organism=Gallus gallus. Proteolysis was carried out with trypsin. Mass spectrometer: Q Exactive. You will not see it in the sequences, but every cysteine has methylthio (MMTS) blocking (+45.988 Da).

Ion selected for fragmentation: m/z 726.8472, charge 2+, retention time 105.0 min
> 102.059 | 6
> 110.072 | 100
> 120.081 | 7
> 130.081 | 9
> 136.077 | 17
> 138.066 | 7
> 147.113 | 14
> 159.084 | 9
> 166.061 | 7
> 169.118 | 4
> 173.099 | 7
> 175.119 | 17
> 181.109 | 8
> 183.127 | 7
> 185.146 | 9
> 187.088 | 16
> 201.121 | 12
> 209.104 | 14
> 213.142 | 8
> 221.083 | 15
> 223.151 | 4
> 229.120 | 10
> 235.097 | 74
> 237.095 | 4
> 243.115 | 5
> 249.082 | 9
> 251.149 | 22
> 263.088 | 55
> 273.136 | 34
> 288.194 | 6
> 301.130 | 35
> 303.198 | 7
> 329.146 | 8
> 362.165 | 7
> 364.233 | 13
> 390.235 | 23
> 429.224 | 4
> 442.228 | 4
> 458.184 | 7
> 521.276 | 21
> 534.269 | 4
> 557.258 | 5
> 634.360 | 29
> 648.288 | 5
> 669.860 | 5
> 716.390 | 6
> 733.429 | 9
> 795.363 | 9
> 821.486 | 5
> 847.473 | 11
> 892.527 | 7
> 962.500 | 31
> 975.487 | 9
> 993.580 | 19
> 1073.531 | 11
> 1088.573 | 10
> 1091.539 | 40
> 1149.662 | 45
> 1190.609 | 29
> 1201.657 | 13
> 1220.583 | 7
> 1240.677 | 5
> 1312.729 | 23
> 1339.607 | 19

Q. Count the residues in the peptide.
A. It contains 13 residues.

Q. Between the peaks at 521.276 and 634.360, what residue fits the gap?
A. For a gap of 113.084, the match is leucine or isoleucine (L/I), with residue mass 113.084.

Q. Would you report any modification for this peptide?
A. No reportable modification.

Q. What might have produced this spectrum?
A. ICVEDNVLMSGVK
Conf.: high

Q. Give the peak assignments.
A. 147.11 y1 | 235.10 a2 | 263.09 b2 | 329.15 int DNV | 390.24 y4 | 442.23 int DNVL | 521.28 y5 | 634.36 y6 | 733.43 y7 | 847.47 y8 | 962.50 y9 | 1073.53 y10-18 | 1091.54 y10 | 1190.61 y11 | 1339.61 y12

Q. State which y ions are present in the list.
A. y1, y4, y5, y6, y7, y8, y9, y10, y11 and y12.